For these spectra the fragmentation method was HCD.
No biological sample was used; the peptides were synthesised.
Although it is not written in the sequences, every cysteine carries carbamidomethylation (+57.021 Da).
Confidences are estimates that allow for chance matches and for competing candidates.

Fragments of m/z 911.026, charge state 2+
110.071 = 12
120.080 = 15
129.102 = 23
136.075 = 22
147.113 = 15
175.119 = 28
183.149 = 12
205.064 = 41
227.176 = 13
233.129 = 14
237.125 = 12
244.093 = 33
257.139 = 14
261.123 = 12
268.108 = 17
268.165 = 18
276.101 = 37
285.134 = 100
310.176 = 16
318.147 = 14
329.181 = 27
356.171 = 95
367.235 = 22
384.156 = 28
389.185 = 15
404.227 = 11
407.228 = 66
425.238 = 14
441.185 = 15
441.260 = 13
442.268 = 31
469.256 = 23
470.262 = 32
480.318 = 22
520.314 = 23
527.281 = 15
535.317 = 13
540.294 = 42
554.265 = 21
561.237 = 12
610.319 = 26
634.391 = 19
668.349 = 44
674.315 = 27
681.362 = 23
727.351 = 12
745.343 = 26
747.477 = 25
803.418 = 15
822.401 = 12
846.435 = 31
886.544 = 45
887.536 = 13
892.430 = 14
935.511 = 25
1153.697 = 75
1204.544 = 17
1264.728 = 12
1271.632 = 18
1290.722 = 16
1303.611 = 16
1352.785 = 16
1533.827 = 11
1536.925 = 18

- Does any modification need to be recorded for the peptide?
  None.

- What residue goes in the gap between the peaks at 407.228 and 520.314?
  The match is leucine or isoleucine (L/I): gap 113.086, residue mass 113.084.

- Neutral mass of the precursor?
  The neutral mass is 1820.037 Da, from (m/z − 1.00728) × 2.

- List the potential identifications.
  FHALAQPGLPGLVLPYK [almost certain]

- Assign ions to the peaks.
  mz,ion
110.071,immonium H
120.080,immonium F
129.102,y1-H2O
136.075,immonium Y
147.113,y1
233.129,internal PY-CO
257.139,a2
261.123,internal PY
268.165,internal PGL
285.134,b2
310.176,y2
356.171,b3
367.235,internal PGLV
407.228,y3
441.260,a4
469.256,b4
480.318,internal PGLVL
520.314,y4
540.294,b5
668.349,b6
886.544,y8
935.511,b9
1153.697,y11
1264.728,y12-NH3
1352.785,y13
1536.925,y15

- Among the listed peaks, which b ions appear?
  b2, b3, b4, b5, b6 and b9.

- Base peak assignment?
  m/z 285.134 is assigned as b2, that is, the first 2 residues (FH), charge 1+.